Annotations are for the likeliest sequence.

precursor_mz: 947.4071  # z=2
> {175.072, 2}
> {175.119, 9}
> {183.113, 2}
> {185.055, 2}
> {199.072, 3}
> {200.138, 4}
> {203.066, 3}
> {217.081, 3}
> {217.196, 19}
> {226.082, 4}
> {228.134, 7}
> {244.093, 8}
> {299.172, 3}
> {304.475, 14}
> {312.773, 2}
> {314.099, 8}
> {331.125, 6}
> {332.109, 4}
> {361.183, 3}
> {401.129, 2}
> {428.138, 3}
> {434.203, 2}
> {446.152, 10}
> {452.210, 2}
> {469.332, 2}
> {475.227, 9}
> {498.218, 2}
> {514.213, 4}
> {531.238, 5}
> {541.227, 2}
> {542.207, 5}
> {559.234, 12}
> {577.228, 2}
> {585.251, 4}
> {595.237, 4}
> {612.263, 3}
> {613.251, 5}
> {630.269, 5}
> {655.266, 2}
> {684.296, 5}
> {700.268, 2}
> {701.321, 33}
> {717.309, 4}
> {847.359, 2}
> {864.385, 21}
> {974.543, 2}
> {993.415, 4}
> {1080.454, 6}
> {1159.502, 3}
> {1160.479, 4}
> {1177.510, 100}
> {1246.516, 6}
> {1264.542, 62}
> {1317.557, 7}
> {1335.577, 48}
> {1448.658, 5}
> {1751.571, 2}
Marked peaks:
- 175.119: y1
- 361.183: y3
- 475.227: y4
- 701.321: y6
- 864.385: y7
- 993.415: y8
- 1080.454: y9
- 1177.510: y10
- 1264.542: y11
- 1335.577: y12
- 1448.658: y13
- 203.066: b2
- 332.109: b3
- 446.152: b4
- 559.234: b5
- 630.269: b6
- 717.309: b7
- 684.296: y6-NH3
- 847.359: y7-NH3
- 1159.502: y10-H2O
- 1160.479: y10-NH3
- 1246.516: y11-H2O
- 1317.557: y12-H2O
- 185.055: b2-H2O
- 314.099: b3-H2O
- 428.138: b4-H2O
- 541.227: b5-H2O
- 542.207: b5-NH3
- 612.263: b6-H2O
- 613.251: b6-NH3
- 700.268: b7-NH3
- 175.072: a2
- 531.238: a5
- 199.072: internal SE-H2O
- 200.138: internal NL-CO
- 217.081: internal SE
- 226.082: internal EN-H2O
- 228.134: internal NL
- 244.093: internal EN
- 299.172: internal NLA
- 331.125: internal SEN
Candidates: {"DSENLASPSEYPENGER": "99%"}
PTMs: none; Formula: C77H116N22O34; Precursor mass error: -1.5 ppm; Share of listed intensity explained: 87%; Bond coverage: 13 of 16; Protein: Nuclear pore complex protein Nup98-Nup96 (NUP98, P52948); Position in protein: 617-633; Taxon: Homo sapiens; Neutral mass: 1892.800 Da; Residues the ladder does not order: D1-S2, P12-E13, G15-E16

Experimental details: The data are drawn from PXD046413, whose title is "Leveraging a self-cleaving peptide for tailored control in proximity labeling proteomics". Sample: Homo sapiens. Recorded for this sample: material: cells; extract: streptavidin pull-down of biotinylated proteins. Proteolytic enzyme: trypsin. These spectra were measured on Q Exactive HF. Processing: isotope clusters collapsed and converted to charge 1; other peaks left as measured.